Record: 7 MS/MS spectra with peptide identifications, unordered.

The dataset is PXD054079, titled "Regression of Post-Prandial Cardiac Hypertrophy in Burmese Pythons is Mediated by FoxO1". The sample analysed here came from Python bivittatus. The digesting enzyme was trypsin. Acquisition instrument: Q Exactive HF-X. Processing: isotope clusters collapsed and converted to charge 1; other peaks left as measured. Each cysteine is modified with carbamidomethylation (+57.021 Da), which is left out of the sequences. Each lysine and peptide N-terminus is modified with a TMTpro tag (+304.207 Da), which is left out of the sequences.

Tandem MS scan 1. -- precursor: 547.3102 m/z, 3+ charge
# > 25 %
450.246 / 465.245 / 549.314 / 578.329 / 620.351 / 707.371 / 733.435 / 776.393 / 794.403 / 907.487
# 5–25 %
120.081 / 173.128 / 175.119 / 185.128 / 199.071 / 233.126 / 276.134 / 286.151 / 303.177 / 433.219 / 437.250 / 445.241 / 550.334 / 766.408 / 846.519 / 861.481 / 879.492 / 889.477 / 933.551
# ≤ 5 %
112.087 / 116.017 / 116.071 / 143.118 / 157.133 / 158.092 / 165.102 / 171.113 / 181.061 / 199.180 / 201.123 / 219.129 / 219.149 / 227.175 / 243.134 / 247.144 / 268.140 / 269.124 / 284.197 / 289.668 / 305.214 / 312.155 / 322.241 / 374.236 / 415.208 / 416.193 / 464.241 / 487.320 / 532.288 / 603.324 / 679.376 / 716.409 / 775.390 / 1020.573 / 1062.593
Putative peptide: CIESLLAVFQR, probability 99%
Mods: only the fixed ones
Monoisotopic mass: 1638.9088 Da
Explained intensity: 91%
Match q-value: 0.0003
Fragment ions:
112.087,imm. R-NH3
120.081,imm. F
143.118,int(AV-CO)
157.133,int(LA-CO)
158.092,y(1)-NH3+
171.113,int(AV)
173.128,int(SL-CO)
175.119,y(1)+
185.128,int(LA)
199.180,int(LL-CO)
201.123,int(SL)
219.149,int(VF-CO)
227.175,int(LL)
243.134,int(IE)
247.144,int(VF)
276.134,int(FQ)
284.197,int(LAV)
286.151,y(2)-NH3+
303.177,y(2)+
305.214,tag ion
433.219,y(3)-NH3+
437.250,a(1)+
450.246,y(3)+
465.245,b(1)+
532.288,y(4)-NH3+
549.314,y(4)+
550.334,a(2)+
578.329,b(2)+
603.324,y(5)-NH3+
620.351,y(5)+
679.376,a(3)+
707.371,b(3)+
716.409,y(6)-NH3+
733.435,y(6)+
766.408,a(4)+
776.393,b(4)-H2O+
794.403,b(4)+
846.519,y(7)+
879.492,a(5)+
889.477,b(5)-H2O+
907.487,b(5)+
933.551,y(8)+
1020.573,b(6)+
1062.593,y(9)+

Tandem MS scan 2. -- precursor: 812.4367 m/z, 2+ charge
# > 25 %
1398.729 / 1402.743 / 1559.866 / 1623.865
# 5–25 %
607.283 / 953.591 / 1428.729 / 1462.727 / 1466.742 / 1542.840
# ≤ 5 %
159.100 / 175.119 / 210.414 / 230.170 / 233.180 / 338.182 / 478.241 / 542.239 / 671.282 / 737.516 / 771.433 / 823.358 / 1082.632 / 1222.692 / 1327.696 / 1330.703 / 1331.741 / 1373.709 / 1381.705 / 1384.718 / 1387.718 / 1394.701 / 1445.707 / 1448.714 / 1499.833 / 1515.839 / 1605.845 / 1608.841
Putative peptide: KTDEGM[+15.9949]YR, probability 90%
Mods: oxidation on M6
Monoisotopic mass: 1622.8583 Da
Explained intensity: 24%
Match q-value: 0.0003
Fragment ions:
175.119,y(1)+
338.182,y(2)+
478.241,y(4)-CH4SO+
542.239,y(4)+
607.283,y(5)-CH4SO+
671.282,y(5)+
737.516,b(1)+
823.358,y(7)-CH4SO+
953.591,b(3)+
1082.632,b(4)+
1222.692,b(6)-CH4SO+
1623.865,parent+

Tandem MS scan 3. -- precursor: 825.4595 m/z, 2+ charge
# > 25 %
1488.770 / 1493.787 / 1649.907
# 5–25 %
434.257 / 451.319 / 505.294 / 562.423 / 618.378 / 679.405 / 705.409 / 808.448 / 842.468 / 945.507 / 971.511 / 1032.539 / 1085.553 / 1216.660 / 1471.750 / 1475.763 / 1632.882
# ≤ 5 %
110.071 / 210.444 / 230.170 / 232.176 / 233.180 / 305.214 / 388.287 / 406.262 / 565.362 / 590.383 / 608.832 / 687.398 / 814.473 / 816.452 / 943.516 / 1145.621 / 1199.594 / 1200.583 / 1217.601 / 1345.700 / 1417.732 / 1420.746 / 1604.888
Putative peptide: EALSHENNK, probability 99%
Mods: only the fixed ones
Monoisotopic mass: 1648.9030 Da
Explained intensity: 60%
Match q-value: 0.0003
Fragment ions:
110.071,imm. H
305.214,tag ion
406.262,a(1)+
434.257,b(1)+
451.319,y(1)+
505.294,b(2)+
565.362,y(2)+
590.383,a(3)+
608.832,y(8)++
618.378,b(3)+
679.405,y(3)+
687.398,b(4)-H2O+
705.409,b(4)+
808.448,y(4)+
814.473,a(5)+
816.452,parent-H2O++
842.468,b(5)+
943.516,a(6)+
945.507,y(5)+
971.511,b(6)+
1032.539,y(6)+
1085.553,b(7)+
1145.621,y(7)+
1199.594,b(8)+
1216.660,y(8)+
1649.907,parent+

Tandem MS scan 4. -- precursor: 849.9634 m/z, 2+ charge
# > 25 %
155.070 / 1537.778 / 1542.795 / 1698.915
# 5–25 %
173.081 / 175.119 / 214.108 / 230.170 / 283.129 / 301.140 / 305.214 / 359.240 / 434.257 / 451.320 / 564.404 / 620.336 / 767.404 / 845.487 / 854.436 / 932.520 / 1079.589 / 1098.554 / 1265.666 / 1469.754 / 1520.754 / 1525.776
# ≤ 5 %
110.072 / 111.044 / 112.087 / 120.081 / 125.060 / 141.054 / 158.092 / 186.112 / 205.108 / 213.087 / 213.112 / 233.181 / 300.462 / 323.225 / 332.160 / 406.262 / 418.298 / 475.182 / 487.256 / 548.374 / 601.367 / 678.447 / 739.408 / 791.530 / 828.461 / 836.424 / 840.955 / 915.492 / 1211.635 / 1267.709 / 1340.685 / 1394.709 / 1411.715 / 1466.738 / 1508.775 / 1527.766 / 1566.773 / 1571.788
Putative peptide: EWFSPFLEALR, probability 99%
Mods: only the fixed ones
Monoisotopic mass: 1697.9102 Da
Explained intensity: 42%
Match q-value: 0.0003
Fragment ions:
112.087,imm. R-NH3
120.081,imm. F
158.092,y(1)-NH3+
175.119,y(1)+
305.214,tag ion
332.160,int(FSP)
359.240,y(3)+
406.262,a(1)+
434.257,b(1)+
487.256,int(PFLE)
601.367,y(5)+
620.336,b(2)+
739.408,a(3)+
767.404,b(3)+
828.461,y(7)-NH3+
836.424,b(4)-H2O+
840.955,parent-H2O++
845.487,y(7)+
854.436,b(4)+
915.492,y(8)-NH3+
932.520,y(8)+
1079.589,y(9)+
1098.554,b(6)+
1211.635,b(7)+
1265.666,y(10)+
1340.685,b(8)+
1411.715,b(9)+
1698.915,parent+

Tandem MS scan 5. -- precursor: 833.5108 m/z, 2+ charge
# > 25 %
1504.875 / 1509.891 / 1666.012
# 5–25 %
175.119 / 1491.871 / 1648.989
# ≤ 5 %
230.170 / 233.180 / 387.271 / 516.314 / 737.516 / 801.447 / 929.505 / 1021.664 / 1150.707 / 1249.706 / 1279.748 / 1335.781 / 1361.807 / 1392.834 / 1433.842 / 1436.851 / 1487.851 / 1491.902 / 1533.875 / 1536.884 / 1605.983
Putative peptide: KQGVEEIVR, probability 90%
Mods: only the fixed ones
Monoisotopic mass: 1665.0070 Da
Explained intensity: 55%
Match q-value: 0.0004
Fragment ions:
175.119,y(1)+
387.271,y(3)+
516.314,y(4)+
737.516,b(1)+
801.447,y(7)+
929.505,y(8)+
1021.664,b(4)+
1150.707,b(5)+
1279.748,b(6)+
1392.834,b(7)+
1491.902,b(8)+
1666.012,parent+

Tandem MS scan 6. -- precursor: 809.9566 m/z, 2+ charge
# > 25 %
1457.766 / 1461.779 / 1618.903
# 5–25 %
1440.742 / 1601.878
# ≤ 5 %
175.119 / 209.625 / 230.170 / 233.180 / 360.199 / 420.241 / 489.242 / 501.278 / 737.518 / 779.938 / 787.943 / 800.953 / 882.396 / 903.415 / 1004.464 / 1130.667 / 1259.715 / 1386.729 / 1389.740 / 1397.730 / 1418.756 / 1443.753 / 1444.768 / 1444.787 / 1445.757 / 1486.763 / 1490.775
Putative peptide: KYTEEQGR, probability 90%
Mods: only the fixed ones
Monoisotopic mass: 1617.8972 Da
Explained intensity: 46%
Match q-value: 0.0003
Fragment ions:
175.119,y(1)+
360.199,y(3)+
489.242,y(4)+
737.518,b(1)+
800.953,parent-H2O++
882.396,y(7)+
1130.667,b(4)+
1259.715,b(5)+
1444.787,b(7)+
1618.903,parent+

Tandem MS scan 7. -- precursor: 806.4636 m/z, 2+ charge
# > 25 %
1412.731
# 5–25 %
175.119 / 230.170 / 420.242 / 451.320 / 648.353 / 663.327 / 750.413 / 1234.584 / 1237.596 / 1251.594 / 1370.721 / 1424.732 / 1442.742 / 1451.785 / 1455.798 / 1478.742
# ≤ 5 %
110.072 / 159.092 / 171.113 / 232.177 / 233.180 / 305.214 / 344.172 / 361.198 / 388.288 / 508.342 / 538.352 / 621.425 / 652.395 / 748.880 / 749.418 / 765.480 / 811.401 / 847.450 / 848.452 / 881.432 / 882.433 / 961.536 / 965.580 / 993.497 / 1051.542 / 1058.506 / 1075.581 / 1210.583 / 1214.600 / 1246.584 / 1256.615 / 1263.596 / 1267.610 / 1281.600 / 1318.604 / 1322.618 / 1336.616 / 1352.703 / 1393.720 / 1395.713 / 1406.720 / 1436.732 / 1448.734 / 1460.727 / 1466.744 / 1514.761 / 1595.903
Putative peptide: DLDAQLNSK, probability 90%
Mods: only the fixed ones
Monoisotopic mass: 1610.9125 Da
Explained intensity: 10%
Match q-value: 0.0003
Fragment ions:
305.214,tag ion
420.242,b(1)+
451.320,y(1)+
538.352,y(2)+
648.353,b(3)+
652.395,y(3)+
765.480,y(4)+
847.450,b(5)+